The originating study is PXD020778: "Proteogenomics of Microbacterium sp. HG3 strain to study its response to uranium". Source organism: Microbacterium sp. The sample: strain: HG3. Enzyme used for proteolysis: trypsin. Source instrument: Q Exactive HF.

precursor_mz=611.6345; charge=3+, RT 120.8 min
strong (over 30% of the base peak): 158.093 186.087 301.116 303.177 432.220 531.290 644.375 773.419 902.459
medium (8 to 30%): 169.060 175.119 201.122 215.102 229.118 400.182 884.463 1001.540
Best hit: NADVMLGMVEEIVEQR
Estimated confidence: secure, 99%
Theoretical neutral mass: 1831.8808 Da
Precursor mass error: +0.5 ppm
Intensity explained: 100%
Neutral mass: 1831.882 Da
Order taken from the database: N1-A2, M5-M8
Interpreted peaks: 158.093 -> a2, 169.060 -> b2-NH3, 175.119 -> y1, 186.087 -> b2, 201.122 -> int(VE-CO), 215.102 -> int(DV), 229.118 -> int(VE), 301.116 -> b3, 303.177 -> y2, 400.182 -> b4, 432.220 -> y3, 531.290 -> y4, 644.375 -> y5, 773.419 -> y6, 884.463 -> y7-H2O, 902.459 -> y7, 1001.540 -> y8